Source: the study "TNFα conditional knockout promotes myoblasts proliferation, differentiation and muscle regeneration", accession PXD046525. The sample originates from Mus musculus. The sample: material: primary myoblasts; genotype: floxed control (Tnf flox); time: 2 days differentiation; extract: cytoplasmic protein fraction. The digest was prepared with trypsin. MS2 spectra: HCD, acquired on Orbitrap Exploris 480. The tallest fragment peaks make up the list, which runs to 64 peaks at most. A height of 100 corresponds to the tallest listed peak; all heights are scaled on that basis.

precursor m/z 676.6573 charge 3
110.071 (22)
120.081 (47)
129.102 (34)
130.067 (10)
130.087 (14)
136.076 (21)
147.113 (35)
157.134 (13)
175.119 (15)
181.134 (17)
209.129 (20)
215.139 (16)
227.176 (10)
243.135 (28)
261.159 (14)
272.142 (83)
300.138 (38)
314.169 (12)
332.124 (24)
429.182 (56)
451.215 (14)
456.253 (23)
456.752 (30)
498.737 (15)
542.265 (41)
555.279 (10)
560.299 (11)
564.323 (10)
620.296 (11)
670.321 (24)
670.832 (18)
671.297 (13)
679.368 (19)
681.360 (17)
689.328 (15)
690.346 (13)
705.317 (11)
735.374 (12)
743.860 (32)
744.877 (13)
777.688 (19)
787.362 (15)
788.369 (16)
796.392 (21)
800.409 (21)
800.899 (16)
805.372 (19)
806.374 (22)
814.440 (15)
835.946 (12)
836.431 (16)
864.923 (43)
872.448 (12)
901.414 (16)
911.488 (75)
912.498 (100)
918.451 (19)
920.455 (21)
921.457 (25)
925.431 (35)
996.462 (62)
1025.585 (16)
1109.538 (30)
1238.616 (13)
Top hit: [+26.0157]-C[+57.0215]LELFTELAEDKENYK (90%)
Precursor error: -2.8 ppm
Backbone bonds with an ion: 11 of 15
Species: Mus musculus
Observed mass: 2026.950 Da
Identified fragments: F immonium = 120.081 | y1-H2O = 129.102 | y1-NH3 = 130.087 | Y immonium = 136.076 | y1 = 147.113 | LE-CO internal = 215.139 | LE internal = 243.135 | LF internal = 261.159 | a2 = 272.142 | b2 = 300.138 | ELA internal = 314.169 | b3 = 429.182 | y8++ = 498.737 | b4 = 542.265 | y9++ = 555.279 | y11++ = 670.321 | y5 = 681.360 | b5 = 689.328 | y12++ = 743.860 | y6 = 796.392 | y13++ = 800.409 | y14++ = 864.923 | b7-H2O = 901.414 | y15++ = 921.457 | y7 = 925.431 | y8 = 996.462 | y9 = 1109.538